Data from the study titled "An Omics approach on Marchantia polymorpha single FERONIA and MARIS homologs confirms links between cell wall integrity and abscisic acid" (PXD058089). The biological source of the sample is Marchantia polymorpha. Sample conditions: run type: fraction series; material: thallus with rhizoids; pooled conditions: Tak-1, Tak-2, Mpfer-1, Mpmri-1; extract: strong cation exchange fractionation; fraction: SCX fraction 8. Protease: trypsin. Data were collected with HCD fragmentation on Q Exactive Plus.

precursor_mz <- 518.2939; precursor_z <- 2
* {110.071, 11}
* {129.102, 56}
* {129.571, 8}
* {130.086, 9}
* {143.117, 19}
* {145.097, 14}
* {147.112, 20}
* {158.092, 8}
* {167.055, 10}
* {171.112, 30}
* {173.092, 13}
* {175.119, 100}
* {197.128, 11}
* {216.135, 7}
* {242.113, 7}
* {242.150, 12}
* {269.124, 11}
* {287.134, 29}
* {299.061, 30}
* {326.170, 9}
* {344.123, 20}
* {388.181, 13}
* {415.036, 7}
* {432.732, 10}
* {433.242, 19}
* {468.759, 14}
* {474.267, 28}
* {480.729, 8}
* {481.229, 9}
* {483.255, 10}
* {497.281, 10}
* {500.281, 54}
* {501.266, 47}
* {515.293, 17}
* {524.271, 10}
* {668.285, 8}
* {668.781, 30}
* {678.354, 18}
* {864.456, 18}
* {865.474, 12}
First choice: VAAAAKP[Oxidation]TYK 55%; alternatively other 45%
Observed mass: 1034.573 Da
Marked peaks: 129.102 y(1)-H2O, 130.086 y(1)-NH3, 143.117 a(2), 147.112 y(1), 171.112 b(2), 242.150 b(3), 433.242 y(8)++, 468.759 y(9)++, 524.271 y(4), 865.474 y(8)